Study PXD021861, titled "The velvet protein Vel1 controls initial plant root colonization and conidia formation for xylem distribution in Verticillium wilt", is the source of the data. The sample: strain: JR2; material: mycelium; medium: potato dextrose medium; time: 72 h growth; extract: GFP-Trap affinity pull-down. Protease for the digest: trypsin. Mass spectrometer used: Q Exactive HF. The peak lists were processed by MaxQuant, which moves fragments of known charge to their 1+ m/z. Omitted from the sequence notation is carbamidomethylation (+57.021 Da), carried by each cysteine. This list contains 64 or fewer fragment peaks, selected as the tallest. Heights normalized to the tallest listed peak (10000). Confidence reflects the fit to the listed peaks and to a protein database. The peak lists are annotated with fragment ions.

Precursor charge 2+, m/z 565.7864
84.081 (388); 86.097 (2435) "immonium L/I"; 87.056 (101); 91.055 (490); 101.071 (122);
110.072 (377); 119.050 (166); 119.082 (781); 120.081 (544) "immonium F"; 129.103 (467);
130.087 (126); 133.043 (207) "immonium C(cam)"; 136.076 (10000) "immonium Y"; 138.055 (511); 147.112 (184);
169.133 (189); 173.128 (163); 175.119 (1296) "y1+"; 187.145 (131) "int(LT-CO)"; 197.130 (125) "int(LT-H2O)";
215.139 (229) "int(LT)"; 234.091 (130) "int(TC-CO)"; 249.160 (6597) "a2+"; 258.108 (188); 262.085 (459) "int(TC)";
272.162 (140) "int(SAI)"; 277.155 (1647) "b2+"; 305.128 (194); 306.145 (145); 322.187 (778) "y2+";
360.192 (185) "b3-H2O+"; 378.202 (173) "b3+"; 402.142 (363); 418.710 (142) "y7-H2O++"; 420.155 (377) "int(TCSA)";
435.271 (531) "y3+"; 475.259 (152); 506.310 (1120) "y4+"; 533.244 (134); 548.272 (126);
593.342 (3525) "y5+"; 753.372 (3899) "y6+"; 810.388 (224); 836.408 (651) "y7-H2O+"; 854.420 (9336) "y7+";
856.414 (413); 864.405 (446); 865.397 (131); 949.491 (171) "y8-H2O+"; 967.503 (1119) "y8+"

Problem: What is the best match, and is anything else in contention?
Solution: YLTCSAIFR (99%)

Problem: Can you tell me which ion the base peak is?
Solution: The ion at m/z 136.076 is immonium Y, corresponding to the immonium ion of tyrosine.

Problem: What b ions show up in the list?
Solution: b2 and b3.

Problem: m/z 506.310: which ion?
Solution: m/z 506.310 is identified as y4+, representing the last 4 residues (AIFR), charge 1+.

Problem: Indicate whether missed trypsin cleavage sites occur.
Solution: Zero.